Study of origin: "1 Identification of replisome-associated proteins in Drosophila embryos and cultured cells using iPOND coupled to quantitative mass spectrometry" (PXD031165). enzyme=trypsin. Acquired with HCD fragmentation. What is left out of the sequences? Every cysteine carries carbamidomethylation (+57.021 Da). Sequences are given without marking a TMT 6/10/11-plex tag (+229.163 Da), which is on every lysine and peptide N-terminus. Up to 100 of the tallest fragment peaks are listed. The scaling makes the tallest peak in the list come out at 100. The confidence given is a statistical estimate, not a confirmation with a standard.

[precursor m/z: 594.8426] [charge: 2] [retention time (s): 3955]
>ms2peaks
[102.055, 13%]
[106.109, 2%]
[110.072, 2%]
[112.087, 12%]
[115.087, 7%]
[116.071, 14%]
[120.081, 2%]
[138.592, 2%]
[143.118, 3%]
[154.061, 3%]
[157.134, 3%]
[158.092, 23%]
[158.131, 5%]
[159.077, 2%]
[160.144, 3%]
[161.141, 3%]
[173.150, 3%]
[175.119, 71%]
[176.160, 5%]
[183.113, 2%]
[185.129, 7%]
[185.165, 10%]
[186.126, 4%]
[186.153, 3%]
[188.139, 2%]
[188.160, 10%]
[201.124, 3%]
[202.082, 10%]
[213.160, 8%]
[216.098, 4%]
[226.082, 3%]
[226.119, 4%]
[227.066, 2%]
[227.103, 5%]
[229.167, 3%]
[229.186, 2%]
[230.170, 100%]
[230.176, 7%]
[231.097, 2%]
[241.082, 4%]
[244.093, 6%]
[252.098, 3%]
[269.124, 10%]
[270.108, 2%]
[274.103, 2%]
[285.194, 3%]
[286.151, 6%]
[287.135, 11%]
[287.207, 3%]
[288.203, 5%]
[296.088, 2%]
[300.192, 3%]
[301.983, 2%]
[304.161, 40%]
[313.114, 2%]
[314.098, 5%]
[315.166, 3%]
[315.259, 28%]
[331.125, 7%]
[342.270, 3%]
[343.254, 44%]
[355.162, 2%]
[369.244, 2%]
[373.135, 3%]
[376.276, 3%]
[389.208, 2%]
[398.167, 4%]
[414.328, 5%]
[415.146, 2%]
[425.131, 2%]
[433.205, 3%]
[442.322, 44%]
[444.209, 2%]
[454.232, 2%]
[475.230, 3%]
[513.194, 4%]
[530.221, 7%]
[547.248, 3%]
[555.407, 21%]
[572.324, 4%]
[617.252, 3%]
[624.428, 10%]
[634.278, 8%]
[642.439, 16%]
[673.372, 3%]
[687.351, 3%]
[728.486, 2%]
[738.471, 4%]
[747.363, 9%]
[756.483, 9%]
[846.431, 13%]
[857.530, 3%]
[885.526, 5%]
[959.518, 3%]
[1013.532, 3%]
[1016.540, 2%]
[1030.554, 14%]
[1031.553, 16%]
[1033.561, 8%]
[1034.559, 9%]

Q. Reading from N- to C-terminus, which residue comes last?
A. R, arginine.

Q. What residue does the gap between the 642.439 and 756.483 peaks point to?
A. Subtraction gives 114.044, which matches the residue mass of asparagine (N) (114.043).

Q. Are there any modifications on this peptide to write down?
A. None to report.

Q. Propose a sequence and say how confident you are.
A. IVLSNEER - 0.99

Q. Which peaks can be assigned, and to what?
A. immonium E (102.055), immonium R-NH3 (112.087), y1-NH3 (158.092), y1 (175.119), int(LS-H2O) (183.113), int(VL-CO) (185.165), int(LS) (201.124), int(SN) (202.082), int(VL) (213.160), int(NE-CO) (216.098), int(NE-H2O) (226.082), cleaved tag (230.170), int(NE) (244.093), y2-H2O (286.151), y2-NH3 (287.135), int(VLS) (300.192), y2 (304.161), int(SNE-H2O) (313.114), int(LSN) (315.166), a1 (315.259), int(SNE) (331.125), b1 (343.254), int(NEE) (373.135), a2 (414.328), y3 (433.205), b2 (442.322), int(LSNE) (444.209), y4-NH3 (530.221), y4 (547.248), b3 (555.407), y5-NH3 (617.252), b4-H2O (624.428), y5 (634.278), b4 (642.439), a5 (728.486), b5-H2O (738.471), y6 (747.363), b5 (756.483), y7 (846.431), a6 (857.530), b6 (885.526)

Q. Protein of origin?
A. GH08712p (Snr1, Q24090), residues 49 to 56.

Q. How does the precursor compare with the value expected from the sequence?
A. Calculated m/z: 594.8429; error: -0.5 ppm.

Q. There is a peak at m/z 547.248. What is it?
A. Assignment for m/z 547.248: y4, i.e. the last 4 residues (NEER), charge 1+.

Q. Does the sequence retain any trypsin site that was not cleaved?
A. No.